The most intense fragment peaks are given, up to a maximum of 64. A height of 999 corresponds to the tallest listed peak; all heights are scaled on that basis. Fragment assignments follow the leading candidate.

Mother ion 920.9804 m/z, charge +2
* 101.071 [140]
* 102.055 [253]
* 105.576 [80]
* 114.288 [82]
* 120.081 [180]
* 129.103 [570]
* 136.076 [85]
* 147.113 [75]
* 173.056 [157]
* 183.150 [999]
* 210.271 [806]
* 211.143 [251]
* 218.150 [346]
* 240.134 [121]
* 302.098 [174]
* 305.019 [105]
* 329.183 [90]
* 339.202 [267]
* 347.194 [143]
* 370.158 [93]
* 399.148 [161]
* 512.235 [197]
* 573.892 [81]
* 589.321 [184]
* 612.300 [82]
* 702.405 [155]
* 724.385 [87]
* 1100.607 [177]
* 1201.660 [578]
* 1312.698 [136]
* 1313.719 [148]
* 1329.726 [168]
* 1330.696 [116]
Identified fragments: {"218.150": "y2+", "347.194": "y3+", "589.321": "y5+", "702.405": "y6+", "1100.607": "y10+", "1201.660": "y11+", "1329.726": "y12+", "173.056": "b2+", "302.098": "b3+", "399.148": "b4+", "512.235": "b5+", "329.183": "y3-H2O+", "1312.698": "y12-NH3+", "339.202": "internal PIQ", "612.300": "internal PIQTGD", "101.071": "imm. Q", "102.055": "imm. E"}
Interpretation: N[Deamidated]GEPIQTGDLLLEIEKA [almost certain, 98%]
Modified residues: deamidation on N1
Bonds covered: 10 of 16
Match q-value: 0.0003
Precursor neutral mass: 1839.946 Da

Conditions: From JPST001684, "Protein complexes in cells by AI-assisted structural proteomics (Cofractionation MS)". Species sampled: Bacillus subtilis subsp. subtilis str. 168. Conditions of this sample: strain: 168. Digestion was done with trypsin. Mass spectrometer used: Q Exactive.